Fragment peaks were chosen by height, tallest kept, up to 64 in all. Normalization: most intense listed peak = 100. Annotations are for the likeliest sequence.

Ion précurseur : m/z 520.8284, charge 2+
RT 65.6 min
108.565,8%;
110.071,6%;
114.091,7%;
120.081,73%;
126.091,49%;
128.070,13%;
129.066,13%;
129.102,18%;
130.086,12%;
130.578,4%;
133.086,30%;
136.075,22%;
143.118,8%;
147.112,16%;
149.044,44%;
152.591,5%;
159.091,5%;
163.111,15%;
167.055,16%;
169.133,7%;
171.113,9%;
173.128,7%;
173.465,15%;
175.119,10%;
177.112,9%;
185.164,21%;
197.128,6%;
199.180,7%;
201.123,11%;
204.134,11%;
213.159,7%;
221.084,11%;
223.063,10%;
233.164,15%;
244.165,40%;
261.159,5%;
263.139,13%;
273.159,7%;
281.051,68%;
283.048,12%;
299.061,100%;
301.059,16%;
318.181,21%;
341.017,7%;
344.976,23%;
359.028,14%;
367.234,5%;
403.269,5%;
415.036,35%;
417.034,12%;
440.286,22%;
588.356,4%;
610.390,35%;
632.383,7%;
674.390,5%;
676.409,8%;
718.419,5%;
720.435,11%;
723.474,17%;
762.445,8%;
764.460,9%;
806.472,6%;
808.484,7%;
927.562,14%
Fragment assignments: 147.112 = y1 +K | 244.165 = y2 +P | 440.286 = y4 +PV | 610.390 = y6 +GI | 723.474 = y7 +L | 927.562 = y9 +GF | 171.113 = b2 +LG | 318.181 = b3 +F | 129.102 = y1-H2O | 130.086 = y1-NH3 | 143.118 = a2 | 367.234 = GIPV internal | 120.081 = Imm-F
Peptide matches:
1. LGFLGIPVPK 0.99
Modifications: none | Calculated monoisotopic mass: 1039.6430 Da | Mass error: -0.7 ppm | Backbone bonds with an ion: 7 of 9 | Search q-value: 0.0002 | Order taken from the database: G5-I6, P7-V8

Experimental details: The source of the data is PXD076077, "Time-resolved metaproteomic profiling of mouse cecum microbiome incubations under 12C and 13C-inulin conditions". Mouse cecal microbial communities were incubated anaerobically in diluted medium with inulin, either unlabeled or uniformly 13C-labeled, to trace substrate assimilation into proteins by proteomic stable isotope probing. Samples were taken over a 24-hour time course (0–24 h) with biological replicates and analysed by label-free metaproteomics. Proteolytic enzyme: trypsin. The instrument in this experiment was Orbitrap Fusion; ions were fragmented by HCD.